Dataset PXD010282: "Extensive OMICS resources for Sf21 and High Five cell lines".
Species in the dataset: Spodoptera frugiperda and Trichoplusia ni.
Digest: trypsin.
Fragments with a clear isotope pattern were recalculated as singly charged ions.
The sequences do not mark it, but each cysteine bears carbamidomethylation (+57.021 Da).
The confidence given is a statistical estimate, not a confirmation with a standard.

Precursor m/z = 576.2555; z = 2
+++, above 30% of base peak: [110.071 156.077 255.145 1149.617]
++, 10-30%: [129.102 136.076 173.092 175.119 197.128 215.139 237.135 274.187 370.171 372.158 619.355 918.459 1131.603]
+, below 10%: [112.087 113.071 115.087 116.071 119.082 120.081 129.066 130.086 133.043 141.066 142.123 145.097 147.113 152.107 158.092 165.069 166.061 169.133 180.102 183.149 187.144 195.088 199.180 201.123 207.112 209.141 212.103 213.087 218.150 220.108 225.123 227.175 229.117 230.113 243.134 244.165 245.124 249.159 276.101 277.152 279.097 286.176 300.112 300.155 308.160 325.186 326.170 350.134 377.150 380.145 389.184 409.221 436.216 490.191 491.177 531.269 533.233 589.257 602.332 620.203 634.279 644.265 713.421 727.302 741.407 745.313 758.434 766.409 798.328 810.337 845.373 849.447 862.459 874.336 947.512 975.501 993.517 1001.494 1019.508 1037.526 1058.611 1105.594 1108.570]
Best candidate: ELM(ox)QTYDVH
Probability: 0.99
PTMs: oxidation on M3
Elemental formula: C49H74N12O18S
Explained intensity: 40%
Cleavages seen: 6 of 8
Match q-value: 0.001
Order not fixed by the main ion series: E1-L2, M3-Q4
Matched peaks: 110.071 (Imm-H), 136.076 (Imm-Y), 156.077 (y1), 215.139 (a2), 225.123 (b2-H2O), 237.135 (y2-H2O), 243.134 (b2), 255.145 (y2), 326.170 (b3-CH4SO), 370.171 (y3), 372.158 (b3-H2O), 377.150 (internal M(ox)QT), 380.145 (internal TYD), 389.184 (internal LM(ox)Q), 533.233 (y4), 634.279 (y5), 745.313 (y6-NH3), 845.373 (y7-CH4SO)